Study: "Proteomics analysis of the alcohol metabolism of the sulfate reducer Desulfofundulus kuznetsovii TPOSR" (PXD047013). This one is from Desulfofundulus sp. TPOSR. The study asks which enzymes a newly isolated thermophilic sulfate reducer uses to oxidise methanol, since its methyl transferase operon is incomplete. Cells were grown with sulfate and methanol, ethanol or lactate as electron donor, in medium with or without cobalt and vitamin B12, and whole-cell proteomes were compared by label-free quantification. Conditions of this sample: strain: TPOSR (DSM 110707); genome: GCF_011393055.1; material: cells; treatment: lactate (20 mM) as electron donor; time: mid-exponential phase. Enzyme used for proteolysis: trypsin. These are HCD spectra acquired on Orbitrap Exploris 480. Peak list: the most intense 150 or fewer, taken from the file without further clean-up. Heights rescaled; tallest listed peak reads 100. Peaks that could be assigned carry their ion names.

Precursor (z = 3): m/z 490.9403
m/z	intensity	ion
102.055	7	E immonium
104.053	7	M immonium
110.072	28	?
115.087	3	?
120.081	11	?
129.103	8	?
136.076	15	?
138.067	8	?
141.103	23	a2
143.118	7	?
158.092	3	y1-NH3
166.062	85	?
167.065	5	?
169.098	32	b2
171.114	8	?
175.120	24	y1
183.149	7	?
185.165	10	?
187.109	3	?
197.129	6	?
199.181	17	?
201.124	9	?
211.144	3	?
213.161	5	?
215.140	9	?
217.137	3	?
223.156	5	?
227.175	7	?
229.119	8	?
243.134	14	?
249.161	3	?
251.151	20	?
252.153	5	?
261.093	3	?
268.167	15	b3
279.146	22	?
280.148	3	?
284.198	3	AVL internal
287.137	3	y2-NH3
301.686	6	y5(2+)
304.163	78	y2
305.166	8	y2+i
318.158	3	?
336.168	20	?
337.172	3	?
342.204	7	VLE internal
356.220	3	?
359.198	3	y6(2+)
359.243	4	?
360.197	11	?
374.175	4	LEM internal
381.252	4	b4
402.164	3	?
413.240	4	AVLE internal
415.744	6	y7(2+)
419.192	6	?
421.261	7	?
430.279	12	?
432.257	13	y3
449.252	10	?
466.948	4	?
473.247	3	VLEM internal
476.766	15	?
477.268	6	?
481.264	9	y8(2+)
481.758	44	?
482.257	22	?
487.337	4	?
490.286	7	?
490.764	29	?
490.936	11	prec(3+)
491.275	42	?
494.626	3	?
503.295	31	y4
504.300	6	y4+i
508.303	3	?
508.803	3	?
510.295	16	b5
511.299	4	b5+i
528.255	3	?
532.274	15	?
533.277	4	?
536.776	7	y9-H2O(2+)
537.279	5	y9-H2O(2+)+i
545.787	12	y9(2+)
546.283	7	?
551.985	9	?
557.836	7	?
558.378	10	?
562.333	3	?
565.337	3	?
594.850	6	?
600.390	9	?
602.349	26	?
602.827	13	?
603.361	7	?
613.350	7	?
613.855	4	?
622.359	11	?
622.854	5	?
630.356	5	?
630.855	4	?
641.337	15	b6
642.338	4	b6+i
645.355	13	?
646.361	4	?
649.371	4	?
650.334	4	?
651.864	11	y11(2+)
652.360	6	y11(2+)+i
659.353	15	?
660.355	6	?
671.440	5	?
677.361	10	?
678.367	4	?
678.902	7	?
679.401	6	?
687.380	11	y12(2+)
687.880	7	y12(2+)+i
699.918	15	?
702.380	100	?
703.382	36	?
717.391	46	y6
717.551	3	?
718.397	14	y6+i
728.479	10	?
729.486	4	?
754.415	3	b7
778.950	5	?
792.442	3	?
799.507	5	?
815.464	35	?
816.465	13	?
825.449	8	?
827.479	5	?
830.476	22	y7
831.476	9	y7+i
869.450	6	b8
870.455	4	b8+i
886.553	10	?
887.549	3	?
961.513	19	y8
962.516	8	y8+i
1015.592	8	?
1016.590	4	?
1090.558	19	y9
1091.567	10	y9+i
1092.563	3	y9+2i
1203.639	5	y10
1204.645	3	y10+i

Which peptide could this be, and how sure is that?
1) PAVLEMIDVAKER: 99%